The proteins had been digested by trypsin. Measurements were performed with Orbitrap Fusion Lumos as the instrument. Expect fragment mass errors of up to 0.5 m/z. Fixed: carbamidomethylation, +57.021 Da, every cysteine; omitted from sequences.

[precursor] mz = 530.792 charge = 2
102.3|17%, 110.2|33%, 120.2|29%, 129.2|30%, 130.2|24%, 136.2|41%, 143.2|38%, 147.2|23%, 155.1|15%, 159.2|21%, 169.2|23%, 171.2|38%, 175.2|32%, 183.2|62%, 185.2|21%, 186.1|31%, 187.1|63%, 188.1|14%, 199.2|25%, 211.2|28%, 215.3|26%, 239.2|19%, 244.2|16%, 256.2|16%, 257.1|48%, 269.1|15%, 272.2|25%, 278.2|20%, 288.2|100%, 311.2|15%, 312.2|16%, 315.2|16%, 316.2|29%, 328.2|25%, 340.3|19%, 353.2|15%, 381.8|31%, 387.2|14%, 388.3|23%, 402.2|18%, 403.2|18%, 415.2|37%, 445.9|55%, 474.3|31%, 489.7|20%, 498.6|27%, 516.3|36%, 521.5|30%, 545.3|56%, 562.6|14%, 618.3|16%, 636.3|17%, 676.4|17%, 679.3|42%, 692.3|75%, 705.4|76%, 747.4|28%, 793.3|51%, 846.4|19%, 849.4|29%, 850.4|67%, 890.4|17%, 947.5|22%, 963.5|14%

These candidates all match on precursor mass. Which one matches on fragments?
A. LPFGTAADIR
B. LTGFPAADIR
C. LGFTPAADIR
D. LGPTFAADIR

Choose D, LGPTFAADIR.

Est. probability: 0.99
Peaks accounted for: y1 = 175.2; y2 = 288.2; y3 = 403.2; y4 = 474.3; y5 = 545.3; y6 = 692.3; y7 = 793.3; y8 = 890.4; y8++ = 445.9; y9 = 947.5; b2 = 171.2; b5 = 516.3; a2 = 143.2; precursor-H2O++ = 521.5; immonium F = 120.2